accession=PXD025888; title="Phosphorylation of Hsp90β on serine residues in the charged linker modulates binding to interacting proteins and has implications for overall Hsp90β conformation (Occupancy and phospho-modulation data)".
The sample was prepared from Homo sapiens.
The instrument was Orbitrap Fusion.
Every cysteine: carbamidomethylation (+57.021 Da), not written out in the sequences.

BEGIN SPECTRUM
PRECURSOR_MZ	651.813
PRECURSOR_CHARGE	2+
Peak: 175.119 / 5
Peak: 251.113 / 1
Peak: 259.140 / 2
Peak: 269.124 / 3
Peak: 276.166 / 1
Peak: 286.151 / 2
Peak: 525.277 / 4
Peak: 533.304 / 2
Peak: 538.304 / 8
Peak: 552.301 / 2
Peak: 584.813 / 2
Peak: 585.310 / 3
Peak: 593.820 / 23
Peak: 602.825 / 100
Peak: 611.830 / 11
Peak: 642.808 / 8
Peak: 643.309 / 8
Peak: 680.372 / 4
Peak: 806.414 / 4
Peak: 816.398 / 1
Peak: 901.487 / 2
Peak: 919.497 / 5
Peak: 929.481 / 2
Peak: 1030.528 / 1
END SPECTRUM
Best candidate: ERLGS[Phospho]FGSITR, near certain
Mods: phosphorylation on S5
Elemental formula: C52H88N17O20P
Calculated mass: 1301.6129 Da
Bond coverage: 5 of 10
Observed mass: 1301.611 Da
Fragment ions:
ion	m/z
y1	175.12
y2	276.17
y5	533.30
y6	680.37
b2	286.15
y2-17	259.14
y8-98	806.41
y9-98	919.50
y10-98(2+)	538.30
b2-17	269.12
b5-98	525.28
b8-98	816.40
b9-98	929.48
b10-98	1030.53
precursor-98(2+)	602.83
precursor-18(2+)	642.81
precursor-18(2+) isotope	643.31